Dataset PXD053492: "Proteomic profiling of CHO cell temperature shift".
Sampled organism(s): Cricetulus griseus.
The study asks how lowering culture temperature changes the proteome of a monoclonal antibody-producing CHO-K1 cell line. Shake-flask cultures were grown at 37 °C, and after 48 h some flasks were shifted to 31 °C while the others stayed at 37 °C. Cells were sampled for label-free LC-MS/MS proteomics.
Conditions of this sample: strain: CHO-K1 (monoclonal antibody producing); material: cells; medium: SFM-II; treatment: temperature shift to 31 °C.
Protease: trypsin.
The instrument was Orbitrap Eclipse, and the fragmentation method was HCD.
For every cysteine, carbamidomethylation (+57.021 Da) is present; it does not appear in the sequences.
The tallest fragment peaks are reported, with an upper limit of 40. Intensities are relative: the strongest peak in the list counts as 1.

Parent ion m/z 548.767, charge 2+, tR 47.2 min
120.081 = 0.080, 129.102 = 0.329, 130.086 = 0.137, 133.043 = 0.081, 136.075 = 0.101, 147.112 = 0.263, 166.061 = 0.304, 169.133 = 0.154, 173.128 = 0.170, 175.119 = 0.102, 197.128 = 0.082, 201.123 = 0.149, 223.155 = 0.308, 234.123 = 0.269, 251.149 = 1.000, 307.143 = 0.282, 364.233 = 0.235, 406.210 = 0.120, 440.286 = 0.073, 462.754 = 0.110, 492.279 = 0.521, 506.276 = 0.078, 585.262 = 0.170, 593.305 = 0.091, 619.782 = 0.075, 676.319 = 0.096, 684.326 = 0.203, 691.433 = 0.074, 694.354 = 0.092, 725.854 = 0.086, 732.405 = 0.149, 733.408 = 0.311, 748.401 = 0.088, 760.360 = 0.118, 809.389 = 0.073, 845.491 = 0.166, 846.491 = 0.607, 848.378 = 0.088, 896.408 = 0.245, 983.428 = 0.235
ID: LSSDTSLMSR [0.99]
Modifications: none
Calculated mass: 1095.5230 Da
Bond coverage: 7 of 9
Neutral mass: 1095.519 Da
Order not shown by the fragments: L7-S9
Marked peaks:
- 173.128: a2+
- 175.119: y1+
- 201.123: b2+
- 506.276: y4+
- 593.305: y5+
- 694.354: y6+
- 809.389: y7+
- 896.408: y8+
- 983.428: y9+
Looks chimeric with: LHIVQVVCK, charge 2, m/z 548.32; its peaks: y1+ 147.112, b2+ 251.149, y2+ 307.143, b3+ 364.233, y3+ 406.210, y6+ 732.405, y7+ 845.491